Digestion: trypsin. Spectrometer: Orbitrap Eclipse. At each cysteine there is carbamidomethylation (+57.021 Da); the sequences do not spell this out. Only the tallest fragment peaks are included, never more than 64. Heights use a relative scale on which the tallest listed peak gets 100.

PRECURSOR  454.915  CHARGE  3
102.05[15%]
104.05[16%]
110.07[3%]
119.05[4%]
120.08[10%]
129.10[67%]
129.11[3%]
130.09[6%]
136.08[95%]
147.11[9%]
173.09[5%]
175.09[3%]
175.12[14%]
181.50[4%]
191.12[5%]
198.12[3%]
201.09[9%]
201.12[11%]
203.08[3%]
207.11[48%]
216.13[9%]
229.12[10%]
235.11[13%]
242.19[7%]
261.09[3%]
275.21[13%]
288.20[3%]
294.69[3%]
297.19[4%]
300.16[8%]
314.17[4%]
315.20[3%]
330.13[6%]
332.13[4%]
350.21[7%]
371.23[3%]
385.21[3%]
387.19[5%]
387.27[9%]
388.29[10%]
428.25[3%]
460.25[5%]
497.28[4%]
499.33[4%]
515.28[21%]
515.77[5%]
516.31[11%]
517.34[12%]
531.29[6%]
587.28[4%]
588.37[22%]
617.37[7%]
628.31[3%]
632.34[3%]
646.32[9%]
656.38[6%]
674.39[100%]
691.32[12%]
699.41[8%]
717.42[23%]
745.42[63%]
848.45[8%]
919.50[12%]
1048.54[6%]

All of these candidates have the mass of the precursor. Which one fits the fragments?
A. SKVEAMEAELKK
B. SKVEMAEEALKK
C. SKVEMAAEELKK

Answer A: SKVEAMEAELKK. Matched fragment ions of the b and y series: 15 for A, 12 for B and 11 for C.

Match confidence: very strong, 99%
Assignments: immonium E at 102.05; immonium M at 104.05; y1-H2O+ at 129.10; y1-NH3+ at 130.09; y1+ at 147.11; b2-H2O+ at 198.12; b2+ at 216.13; y2+ at 275.21; y5++ at 294.69; b3-H2O+ at 297.19; int VEA at 300.16; int AEL at 314.17; b3+ at 315.20; int EAE at 330.13; int EAM at 332.13; y6-H2O++ at 350.21; int ELK at 371.23; y3+ at 388.29; y8++ at 460.25; b5-H2O+ at 497.28; y4-H2O+ at 499.33; b5+ at 515.28; y9-H2O++ at 515.77; y4+ at 517.34; y5+ at 588.37; b6-H2O+ at 628.31; b6+ at 646.32; y6-H2O+ at 699.41; y6+ at 717.42; y7+ at 848.45; y8+ at 919.50; y9+ at 1048.54